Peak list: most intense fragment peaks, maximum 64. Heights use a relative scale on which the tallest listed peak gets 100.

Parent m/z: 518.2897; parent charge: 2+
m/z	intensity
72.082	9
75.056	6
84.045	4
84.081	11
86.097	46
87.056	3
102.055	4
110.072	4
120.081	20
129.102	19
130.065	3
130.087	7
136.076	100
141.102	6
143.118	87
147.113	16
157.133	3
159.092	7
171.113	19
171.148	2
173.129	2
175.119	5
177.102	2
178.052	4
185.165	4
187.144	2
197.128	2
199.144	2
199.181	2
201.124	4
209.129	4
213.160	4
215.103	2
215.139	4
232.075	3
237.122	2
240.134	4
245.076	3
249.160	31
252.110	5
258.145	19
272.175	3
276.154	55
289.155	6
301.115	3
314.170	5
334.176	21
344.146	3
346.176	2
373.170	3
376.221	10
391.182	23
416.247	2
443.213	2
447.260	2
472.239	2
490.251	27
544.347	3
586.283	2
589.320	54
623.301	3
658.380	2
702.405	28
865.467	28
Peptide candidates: {"GIYLVVDEK": 0.99}
PTMs: none
Elemental formula: C48H78N10O15
Monoisotopic mass: 1034.5648 Da
Mass error: +0.0 ppm
Share of listed intensity explained: 80%
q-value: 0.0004
Neutral mass: 1034.565 Da
Residues whose order the peaks leave open: G1-I2
Fragment ions: 136.08 [imm. Y]; 143.12 [a2]; 276.15 [y2]; 589.32 [y5]; 86.10 [imm. L/I]; 865.47 [y7]; 702.41 [y6]; 490.25 [y4]; 391.18 [y3]; 334.18 [b3]; 171.11 [b2]; 258.15 [y2-H2O]; 129.10 [y1-H2O]; 147.11 [y1]; 84.08 [imm. K-NH3]; 376.22 [int YLV]; 72.08 [imm. V]; 130.09 [y1-NH3]; 314.17 [int VVD]; 213.16 [int LV]; 102.06 [imm. E]; 185.17 [int LV-CO]; 84.05 [imm. E-H2O]; 344.15 [int VDE]; 245.08 [int DE]; 373.17 [y3-H2O]; 171.15 [int VV-CO]; 199.14 [int VV]; 443.21 [int VVDE]; 447.26 [b4]; 472.24 [y4-H2O]; 215.10 [int VD]

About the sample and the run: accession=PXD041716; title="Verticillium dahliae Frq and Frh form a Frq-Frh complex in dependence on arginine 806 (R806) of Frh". The sample under study is from Verticillium dahliae JR2. Mycelia grown 2 days in simulated xylem medium in light; GFP-trap pull-down; chloroform-methanol extraction; trypsin digestion with RapiGest; StageTip cleanup; LC-MS/MS on Q Exactive HF (HCD); MaxQuant/Perseus label-free analysis. The sample: strain: JR2; material: mycelium; medium: simulated xylem medium; time: 2 days; extract: GFP pull-down eluate. Proteins were cut into peptides with trypsin. The instrument used was Q Exactive HF. Charge deconvolution was applied to those fragments whose charge was readable.